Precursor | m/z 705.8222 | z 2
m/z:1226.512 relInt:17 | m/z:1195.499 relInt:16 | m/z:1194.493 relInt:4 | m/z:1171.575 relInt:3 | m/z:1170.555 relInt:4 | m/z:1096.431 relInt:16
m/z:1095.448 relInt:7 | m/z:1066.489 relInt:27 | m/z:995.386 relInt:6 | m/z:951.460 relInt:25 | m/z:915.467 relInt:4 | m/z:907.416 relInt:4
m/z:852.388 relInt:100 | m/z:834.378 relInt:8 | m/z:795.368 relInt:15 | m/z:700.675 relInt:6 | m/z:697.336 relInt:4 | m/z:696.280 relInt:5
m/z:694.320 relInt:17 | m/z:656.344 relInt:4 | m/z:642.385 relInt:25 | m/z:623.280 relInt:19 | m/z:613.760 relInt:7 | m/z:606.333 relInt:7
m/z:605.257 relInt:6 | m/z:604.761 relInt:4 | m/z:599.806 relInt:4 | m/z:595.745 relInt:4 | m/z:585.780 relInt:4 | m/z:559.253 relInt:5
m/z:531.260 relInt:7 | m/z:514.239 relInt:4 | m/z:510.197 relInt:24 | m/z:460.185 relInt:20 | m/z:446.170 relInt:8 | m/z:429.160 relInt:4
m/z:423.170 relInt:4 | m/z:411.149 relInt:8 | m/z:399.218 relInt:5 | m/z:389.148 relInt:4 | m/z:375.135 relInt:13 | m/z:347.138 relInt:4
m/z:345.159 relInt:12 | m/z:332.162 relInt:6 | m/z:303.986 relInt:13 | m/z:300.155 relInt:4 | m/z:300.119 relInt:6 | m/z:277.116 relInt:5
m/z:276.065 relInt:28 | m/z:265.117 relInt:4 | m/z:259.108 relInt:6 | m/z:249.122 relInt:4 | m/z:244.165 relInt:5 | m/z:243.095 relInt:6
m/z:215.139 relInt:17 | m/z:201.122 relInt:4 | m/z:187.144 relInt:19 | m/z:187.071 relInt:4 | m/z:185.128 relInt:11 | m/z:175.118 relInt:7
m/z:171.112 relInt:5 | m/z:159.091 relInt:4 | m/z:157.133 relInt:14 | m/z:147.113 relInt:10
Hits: unassigned

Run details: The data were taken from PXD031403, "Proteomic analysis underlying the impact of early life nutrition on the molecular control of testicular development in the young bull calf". The analysed material came from Bos taurus. Recorded for this sample: material: testes parenchyma. The protease here was trypsin. How were the spectra acquired? On Q Exactive, using HCD.